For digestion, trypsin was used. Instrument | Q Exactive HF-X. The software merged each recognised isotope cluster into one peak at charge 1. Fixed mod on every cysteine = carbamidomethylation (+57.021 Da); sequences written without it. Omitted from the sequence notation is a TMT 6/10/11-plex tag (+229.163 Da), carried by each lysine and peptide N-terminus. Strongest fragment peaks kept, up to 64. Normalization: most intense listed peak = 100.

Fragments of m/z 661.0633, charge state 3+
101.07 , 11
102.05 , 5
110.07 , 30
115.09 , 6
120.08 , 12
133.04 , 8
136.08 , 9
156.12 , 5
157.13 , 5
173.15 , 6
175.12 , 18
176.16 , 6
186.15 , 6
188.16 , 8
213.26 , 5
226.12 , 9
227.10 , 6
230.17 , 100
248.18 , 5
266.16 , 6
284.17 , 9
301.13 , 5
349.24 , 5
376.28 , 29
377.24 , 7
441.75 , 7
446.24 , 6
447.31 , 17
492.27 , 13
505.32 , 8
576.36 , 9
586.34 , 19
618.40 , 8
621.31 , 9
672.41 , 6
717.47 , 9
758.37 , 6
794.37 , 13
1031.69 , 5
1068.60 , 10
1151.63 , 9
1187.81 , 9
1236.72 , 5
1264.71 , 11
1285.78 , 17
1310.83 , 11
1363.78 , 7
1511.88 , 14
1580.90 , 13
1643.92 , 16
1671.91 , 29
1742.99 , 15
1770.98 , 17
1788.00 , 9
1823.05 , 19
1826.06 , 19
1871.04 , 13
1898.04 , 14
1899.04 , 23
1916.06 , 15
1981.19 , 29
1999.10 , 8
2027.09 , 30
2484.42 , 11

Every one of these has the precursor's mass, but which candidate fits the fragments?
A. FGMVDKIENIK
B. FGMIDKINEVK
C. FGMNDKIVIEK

C

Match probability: 0.99
Peak assignments:
102.05	imm. E
120.08	imm. F
230.17	cleaved tag
349.24	a1
376.28	y1
377.24	b1
505.32	y2
618.40	y3
717.47	y4
794.37	b5
1151.63	b6
1187.81	y6
1236.72	a7
1264.71	b7
1363.78	b8
1981.19	precursor